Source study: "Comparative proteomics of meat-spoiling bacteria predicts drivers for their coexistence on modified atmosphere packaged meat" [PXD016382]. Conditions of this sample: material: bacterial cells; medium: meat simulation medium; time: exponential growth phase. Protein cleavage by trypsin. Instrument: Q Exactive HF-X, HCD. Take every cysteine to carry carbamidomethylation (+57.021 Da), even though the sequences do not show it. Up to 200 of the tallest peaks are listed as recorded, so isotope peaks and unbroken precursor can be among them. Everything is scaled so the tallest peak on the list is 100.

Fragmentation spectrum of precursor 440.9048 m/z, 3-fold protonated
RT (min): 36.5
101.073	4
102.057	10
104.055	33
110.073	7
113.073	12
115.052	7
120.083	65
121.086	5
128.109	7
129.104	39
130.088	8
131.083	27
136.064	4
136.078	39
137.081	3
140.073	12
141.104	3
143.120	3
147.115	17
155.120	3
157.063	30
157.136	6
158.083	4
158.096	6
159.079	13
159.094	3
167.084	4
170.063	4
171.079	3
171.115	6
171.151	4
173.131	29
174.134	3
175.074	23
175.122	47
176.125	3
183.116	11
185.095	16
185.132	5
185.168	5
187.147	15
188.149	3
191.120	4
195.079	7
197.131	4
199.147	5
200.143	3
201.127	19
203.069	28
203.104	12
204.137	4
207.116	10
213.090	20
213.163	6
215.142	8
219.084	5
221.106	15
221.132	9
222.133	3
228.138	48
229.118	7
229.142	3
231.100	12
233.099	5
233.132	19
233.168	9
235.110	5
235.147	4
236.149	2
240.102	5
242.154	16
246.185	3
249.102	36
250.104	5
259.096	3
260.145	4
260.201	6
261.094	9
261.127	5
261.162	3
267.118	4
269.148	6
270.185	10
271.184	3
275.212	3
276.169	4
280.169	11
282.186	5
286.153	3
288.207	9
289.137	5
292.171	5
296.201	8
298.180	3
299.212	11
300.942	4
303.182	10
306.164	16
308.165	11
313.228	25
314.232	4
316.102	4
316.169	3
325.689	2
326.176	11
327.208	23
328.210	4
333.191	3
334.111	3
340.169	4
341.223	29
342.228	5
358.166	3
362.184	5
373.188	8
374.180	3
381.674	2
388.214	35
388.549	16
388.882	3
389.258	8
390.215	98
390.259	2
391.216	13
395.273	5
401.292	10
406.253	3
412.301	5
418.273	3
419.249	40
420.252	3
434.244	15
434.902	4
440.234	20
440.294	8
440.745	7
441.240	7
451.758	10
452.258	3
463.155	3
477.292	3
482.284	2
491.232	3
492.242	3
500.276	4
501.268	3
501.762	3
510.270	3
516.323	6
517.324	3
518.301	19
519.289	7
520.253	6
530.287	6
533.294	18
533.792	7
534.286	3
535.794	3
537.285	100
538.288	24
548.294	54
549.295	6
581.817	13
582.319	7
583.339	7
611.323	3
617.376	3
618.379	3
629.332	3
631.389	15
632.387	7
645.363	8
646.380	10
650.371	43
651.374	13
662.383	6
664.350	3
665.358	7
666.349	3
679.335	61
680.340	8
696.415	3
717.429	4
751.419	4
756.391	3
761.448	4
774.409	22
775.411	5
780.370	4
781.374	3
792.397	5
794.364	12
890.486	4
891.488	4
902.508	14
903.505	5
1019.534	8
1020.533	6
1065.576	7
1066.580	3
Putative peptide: GTPYKEEDILR [99%]
Modified residues: none
Chemical formula: C58H93N15O20
Precursor error: +15.5 ppm
Share of listed intensity explained: 19%
Bond coverage: 9 of 10
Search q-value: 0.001
Cleavage: one end was not made by the enzyme
Order not fixed by the main ion series: G1-T2
Peak labels: 102.057 [E immonium] | 131.083 [a2+] | 136.078 [Y immonium] | 137.081 [Y immonium 13C] | 158.096 [y1-NH3+] | 159.079 [b2+] | 175.122 [y1+] | 176.125 [y1+ 13C] | 228.138 [a3+] | 229.142 [a3+ 13C] | 271.184 [y2-NH3+] | 288.207 [y2+] | 388.214 [y9+++] | 388.549 [y9+++ 13C] | 388.882 [y9+++ 13C2] | 401.292 [y3+] | 434.902 [prec-H2O+++] | 451.758 [y7++] | 452.258 [y7++ 13C] | 516.323 [y4+] | 517.324 [y4+ 13C] | 533.294 [y8++] | 533.792 [y8++ 13C] | 581.817 [y9++] | 582.319 [y9++ 13C] | 645.363 [y5+] | 774.409 [y6+] | 775.411 [y6+ 13C] | 902.508 [y7+] | 903.505 [y7+ 13C] | 1065.576 [y8+] | 1066.580 [y8+ 13C]